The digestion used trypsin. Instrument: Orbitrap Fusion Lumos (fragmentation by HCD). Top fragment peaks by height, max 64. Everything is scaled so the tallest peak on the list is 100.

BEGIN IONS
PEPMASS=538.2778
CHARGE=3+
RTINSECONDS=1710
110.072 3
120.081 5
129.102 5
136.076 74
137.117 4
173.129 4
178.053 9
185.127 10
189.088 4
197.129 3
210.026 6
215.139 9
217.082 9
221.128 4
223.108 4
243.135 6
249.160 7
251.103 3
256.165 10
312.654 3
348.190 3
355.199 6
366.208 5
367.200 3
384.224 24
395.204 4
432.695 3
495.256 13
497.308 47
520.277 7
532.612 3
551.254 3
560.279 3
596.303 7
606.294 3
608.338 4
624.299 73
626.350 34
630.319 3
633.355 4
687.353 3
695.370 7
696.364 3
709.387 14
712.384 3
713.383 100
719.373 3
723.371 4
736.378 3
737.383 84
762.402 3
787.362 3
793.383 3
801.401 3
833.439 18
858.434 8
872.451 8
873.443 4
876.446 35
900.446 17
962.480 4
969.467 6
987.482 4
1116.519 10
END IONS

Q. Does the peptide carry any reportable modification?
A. Modified: yes (a heavy SILAC label on R2 and a heavy SILAC label on R13).

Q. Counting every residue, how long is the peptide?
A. It contains 13 residues.

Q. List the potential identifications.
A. AR[+10.0083]QEELYSELQAR[+10.0083] (0.99)

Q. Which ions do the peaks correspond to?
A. imm. Y 136.08; y1 185.13; int. SE-CO 189.09; int. EL-CO 215.14; int. SE 217.08; b2-NH3 221.13; int. YS-CO 223.11; int. EL 243.14; y4^2 249.16; int. YS 251.10; y2 256.17; b5^2 312.65; y6-H2O^2 348.19; y3-NH3 367.20; y3 384.22; b4 495.26; y4 497.31; a5 596.30; b5-H2O 606.29; y5-H2O 608.34; b5 624.30; y5 626.35; y6-H2O 695.37; a6 709.39; y6 713.38; b6-H2O 719.37; b6 737.38; y7-H2O 858.43; a7 872.45; y7 876.45; b7 900.45; b8-H2O 969.47; b8 987.48; b9 1116.52

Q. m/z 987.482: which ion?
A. Ion b8 is the peak at m/z 987.482: the first 8 residues (ARQEELYS), charge 1+.

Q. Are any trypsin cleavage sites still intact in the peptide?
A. It has none.